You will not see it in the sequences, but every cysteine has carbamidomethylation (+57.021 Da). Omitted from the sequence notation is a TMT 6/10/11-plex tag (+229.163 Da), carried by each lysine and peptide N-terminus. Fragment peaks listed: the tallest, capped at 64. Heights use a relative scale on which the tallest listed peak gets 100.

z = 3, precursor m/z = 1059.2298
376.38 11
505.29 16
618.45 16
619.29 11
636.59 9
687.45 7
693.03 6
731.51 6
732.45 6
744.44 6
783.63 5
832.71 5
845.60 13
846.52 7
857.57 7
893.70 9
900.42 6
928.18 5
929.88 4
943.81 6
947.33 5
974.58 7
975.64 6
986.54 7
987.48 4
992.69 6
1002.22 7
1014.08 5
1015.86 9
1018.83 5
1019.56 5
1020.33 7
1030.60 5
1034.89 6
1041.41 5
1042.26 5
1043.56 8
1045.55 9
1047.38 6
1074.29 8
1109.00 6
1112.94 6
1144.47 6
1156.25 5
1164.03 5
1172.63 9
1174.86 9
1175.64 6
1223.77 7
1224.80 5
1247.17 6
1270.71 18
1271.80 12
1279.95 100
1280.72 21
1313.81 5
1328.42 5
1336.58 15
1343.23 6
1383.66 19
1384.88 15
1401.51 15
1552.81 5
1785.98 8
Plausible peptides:
* LENTGIEANVLCLESEISENILEK, 99%
Molecular formula: C131[13C]8H233N31[15N]2O48S
Precursor mass error: -1.9 ppm
Explained intensity: 50%
Bonds covered: 13 of 23
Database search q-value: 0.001
From protein: Protein SCAF11 (SCAF11, Q99590)
Taxon: Homo sapiens
Observed mass: 3174.668 Da
Residues whose order the peaks leave open: L1-T4, A8-V10, L11-E14, S15-E16, I17-S18
Peak assignments: y1 = 376.38, y2 = 505.29, y3 = 618.45, b4 = 687.45, y4 = 731.51, b5 = 744.44, y5 = 845.60, y5 isotope = 846.52, b6 = 857.57, b14++ = 893.70, b15-H2O++ = 928.18, y6 = 974.58, b7 = 986.54, b7 isotope = 987.48, b16-H2O++ = 992.69, y7-H2O = 1043.56, y8 = 1174.86, b10 = 1270.71, b10 isotope = 1271.80, b21++ = 1279.95, b22++ = 1336.58, b14 = 1785.98

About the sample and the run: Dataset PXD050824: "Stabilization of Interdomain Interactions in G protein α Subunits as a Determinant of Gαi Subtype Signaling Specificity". Sample organism: Homo sapiens. The protease here was trypsin. Peptides were fragmented with CID and the spectra were recorded on Orbitrap Fusion. Fragment tolerance: 0.5 m/z.